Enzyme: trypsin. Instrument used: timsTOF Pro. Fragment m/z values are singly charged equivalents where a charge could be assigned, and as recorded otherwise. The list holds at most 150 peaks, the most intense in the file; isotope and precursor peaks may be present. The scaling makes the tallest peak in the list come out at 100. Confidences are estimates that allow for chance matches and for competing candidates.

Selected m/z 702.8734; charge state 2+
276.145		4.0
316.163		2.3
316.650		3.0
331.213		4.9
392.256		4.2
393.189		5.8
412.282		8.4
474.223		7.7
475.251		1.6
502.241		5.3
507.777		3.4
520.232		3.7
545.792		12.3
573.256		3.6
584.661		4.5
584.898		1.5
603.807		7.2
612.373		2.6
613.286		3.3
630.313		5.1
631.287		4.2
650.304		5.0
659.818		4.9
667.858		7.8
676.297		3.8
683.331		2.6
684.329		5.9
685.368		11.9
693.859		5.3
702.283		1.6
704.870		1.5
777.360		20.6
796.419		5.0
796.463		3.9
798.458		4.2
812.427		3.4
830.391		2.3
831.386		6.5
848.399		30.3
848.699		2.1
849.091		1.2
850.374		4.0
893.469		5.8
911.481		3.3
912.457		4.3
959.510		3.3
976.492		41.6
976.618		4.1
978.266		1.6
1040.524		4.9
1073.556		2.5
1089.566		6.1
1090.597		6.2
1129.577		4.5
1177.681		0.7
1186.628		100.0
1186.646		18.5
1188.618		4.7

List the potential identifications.
AFPLKAEEKDEK
Confidence in the match: 99%
Alternative assignments: -

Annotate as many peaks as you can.
  316.163 b3
  502.241 y4-NH3
  507.777 b9²⁺
  630.313 y5-H2O
  631.287 y5-NH3
  693.859 precursor-H2O²⁺
  777.360 y6
  830.391 y7-H2O
  831.386 y7-NH3
  848.399 y7
  976.492 y8
  1089.566 y9
  1129.577 b10
  1186.628 y10